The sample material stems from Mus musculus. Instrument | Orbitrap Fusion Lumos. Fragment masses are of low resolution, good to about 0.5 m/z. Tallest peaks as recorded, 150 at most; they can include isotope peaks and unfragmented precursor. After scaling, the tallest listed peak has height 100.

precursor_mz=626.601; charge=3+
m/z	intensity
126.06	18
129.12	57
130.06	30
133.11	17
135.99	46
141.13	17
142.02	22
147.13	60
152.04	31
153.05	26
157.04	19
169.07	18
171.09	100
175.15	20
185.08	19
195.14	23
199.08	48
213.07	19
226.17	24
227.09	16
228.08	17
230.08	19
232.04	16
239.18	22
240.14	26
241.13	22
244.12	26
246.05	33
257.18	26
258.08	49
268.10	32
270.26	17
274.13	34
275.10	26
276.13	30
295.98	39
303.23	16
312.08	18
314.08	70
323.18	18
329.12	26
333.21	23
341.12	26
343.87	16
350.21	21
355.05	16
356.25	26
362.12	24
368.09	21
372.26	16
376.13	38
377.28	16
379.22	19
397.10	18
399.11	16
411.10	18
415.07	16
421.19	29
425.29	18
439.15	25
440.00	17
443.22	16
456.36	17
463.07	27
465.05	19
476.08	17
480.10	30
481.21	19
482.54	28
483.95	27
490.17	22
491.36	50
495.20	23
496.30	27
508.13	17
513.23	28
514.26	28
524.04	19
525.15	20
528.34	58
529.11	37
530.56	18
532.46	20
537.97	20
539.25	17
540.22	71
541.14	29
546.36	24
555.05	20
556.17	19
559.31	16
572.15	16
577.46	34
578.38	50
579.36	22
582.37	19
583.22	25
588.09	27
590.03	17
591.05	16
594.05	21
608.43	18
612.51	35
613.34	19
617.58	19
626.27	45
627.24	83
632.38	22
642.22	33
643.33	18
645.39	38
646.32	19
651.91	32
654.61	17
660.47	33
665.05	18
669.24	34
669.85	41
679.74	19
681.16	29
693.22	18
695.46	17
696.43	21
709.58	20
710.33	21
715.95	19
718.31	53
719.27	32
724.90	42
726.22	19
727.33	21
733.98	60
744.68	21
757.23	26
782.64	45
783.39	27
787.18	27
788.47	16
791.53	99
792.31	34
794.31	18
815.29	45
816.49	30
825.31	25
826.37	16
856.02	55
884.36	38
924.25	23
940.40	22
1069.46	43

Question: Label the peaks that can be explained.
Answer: 147.13 [y1]; 376.13 [y3]; 513.23 [y4]; 642.22 [y5]; 757.23 [y6]; 669.24 [y11++]; 733.98 [y12++]; 791.53 [y13++]; 856.02 [y14++]; 199.08 [b2-H3PO4]; 314.08 [b3-H3PO4]; 594.05 [parent-H3PO4+++]; 643.33 [y5 isotope]

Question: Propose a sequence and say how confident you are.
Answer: S(ph)EDELRPDVDEHTQK
Estimated confidence: confident, 99%

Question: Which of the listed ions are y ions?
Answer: y1, y3, y4, y5, y6, y11, y12, y13 and y14.

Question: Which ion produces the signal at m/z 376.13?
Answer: Peak at m/z 376.13, assigned y3: the last 3 residues (TQK), charge 1+.

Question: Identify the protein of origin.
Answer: RalBP1-associated Eps domain-containing protein 1 (Reps1, O54916), residues 708 to 722.